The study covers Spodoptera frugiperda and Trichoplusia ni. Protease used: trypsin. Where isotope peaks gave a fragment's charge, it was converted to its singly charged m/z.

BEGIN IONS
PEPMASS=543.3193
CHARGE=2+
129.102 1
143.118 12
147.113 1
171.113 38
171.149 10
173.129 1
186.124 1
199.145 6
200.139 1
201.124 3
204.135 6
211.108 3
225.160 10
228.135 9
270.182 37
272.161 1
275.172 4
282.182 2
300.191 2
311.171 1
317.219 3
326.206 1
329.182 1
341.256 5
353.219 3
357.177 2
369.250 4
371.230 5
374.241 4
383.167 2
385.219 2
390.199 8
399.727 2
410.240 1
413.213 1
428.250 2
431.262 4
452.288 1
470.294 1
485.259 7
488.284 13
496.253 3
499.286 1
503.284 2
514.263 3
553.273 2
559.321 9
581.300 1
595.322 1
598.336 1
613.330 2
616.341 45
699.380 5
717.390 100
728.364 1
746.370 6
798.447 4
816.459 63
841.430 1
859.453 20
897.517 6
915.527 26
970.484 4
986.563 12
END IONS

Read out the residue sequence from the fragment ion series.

The precursor appears at m/z 543.3193 with charge 2+; its neutral mass is 1084.624 Da.

y ladder as read from the C-terminus, with water plus a proton (19.018) as the base:
y1 147.113: +128.095 = K
y2 204.135: +57.022 = G
y3 317.219: +113.084 = L/I
y4 374.241: +57.022 = G
y5 431.262: +57.021 = G
y6 488.284: +57.022 = G
y7 559.321: +71.037 = A
y8 616.341: +57.020 = G
y9 717.390: +101.049 = T
y10 816.459: +99.069 = V
y11 915.527: +99.068 = V
y12 986.563: +71.036 = A
Delta mass, final y ion to intact peptide (MH+): 99.07 = V

Start at 1.007 (a proton) and follow the b series from the N-terminus:
b2 171.113: +170.106 = a gap consistent with A + V, or G + L/I
b3 270.182: +99.069 = V
b4 369.250: +99.068 = V
b5 470.294: +101.044 = T

The matched peptide reads VAVVTGAGGGLGK and has a calculated mass of 1084.624 Da. Telling L from I takes more than these masses.

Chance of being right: 99%
Interpreted peaks:
y9 717.390
y10 816.459
y8 616.341
b2 171.113
b3 270.182
y11 915.527
y6 488.284
a2 143.118
y12 986.563
internal VV-CO 171.149
internal GGL 228.135
y7 559.321
y11-H2O 897.517
y2 204.135
internal VV 199.145
a4 341.256
y9-H2O 699.380
internal AVVT 371.230
y10-H2O 798.447
b4 369.250
y5 431.262
y4 374.241
internal VT 201.124
y3 317.219
y3-NH3 300.191
y10-H2O 2+ 399.727
b5 470.294
y1 147.113
b5-H2O 452.288
internal VTGA 329.182
y1-H2O 129.102
internal VT-CO 173.129
y2-H2O 186.124